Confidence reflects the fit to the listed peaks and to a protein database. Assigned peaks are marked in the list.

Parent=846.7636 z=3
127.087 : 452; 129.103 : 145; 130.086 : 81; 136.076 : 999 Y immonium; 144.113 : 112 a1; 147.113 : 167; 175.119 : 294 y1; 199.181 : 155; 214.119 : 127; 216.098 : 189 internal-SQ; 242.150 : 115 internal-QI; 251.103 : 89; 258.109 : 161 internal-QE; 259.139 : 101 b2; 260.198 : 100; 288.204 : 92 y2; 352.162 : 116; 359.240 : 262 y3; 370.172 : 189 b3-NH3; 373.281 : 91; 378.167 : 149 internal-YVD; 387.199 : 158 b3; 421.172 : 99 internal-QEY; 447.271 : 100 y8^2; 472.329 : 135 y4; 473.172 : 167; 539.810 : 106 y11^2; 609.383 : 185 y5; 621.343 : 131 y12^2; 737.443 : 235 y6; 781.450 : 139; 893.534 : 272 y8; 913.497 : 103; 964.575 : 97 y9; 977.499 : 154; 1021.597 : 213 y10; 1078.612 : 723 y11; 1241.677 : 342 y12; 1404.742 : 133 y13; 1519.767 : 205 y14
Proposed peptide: K(+43.01)SQIQEYVDYYGGAGVQHIALR (prob. 0.65); or (+43.01)-KSQIQEYVDYYGGAGVQHIALR (prob. 0.25)
Too few site-determining ions to place the modification firmly.
Species: Salpingoeca rosetta

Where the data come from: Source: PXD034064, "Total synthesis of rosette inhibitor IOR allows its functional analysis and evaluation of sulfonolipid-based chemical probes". Digestion of the proteins employed trypsin.